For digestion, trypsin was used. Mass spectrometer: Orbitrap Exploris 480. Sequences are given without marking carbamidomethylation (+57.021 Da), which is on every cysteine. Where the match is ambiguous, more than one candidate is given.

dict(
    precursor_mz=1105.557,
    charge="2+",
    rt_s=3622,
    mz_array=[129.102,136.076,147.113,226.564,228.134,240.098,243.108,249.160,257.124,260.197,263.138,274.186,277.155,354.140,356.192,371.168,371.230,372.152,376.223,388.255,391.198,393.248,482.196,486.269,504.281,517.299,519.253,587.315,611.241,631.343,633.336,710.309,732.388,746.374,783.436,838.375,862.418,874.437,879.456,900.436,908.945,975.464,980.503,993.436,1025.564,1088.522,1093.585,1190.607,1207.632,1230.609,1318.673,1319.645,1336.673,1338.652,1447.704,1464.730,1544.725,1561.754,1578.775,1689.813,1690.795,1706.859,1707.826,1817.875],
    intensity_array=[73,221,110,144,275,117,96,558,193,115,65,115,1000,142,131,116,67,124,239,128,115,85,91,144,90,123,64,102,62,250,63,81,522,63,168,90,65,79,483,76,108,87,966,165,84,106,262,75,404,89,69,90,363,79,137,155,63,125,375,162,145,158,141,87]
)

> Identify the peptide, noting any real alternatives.
IYVQQNQENITFTNEQIK
Certainty: 99%

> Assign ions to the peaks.
y1-H2O = 129.102, Imm-Y = 136.076, y1 = 147.113, internal VQ = 228.134, internal QN = 243.108, a2 = 249.160, internal QQ = 257.124, y2 = 260.197, internal YV = 263.138, b2 = 277.155, internal NQE-H2O = 354.140, internal VQQ = 356.192, internal QQN = 371.168, y3-NH3 = 371.230, internal NQE = 372.152, b3 = 376.223, y3 = 388.255, internal YVQ = 391.198, b4-H2O = 486.269, b4 = 504.281, y4 = 517.299, internal YVQQ = 519.253, y5 = 631.343, y6 = 732.388, b7 = 874.437, y7 = 879.456, y15-H2O^2 = 908.945, y8 = 980.503, y9 = 1093.585, y10-NH3 = 1190.607, y10 = 1207.632, b10 = 1230.609, y11-H2O = 1318.673, y11-NH3 = 1319.645, y11 = 1336.673, y12-NH3 = 1447.704, y12 = 1464.730, b13-H2O = 1561.754, y13 = 1578.775, y14-NH3 = 1689.813, y15-NH3 = 1817.875

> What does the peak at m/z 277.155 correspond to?
The annotation at m/z 277.155 is b2, which stands for the first 2 residues (IY), charge 1+.

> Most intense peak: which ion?
The ion b2 gives the peak at m/z 277.155; it corresponds to the first 2 residues (IY), charge 1+.

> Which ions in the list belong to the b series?
b2, b3, b4, b7 and b10.

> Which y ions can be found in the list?
y1, y2, y3, y4, y5, y6, y7, y8, y9, y10, y11, y12 and y13.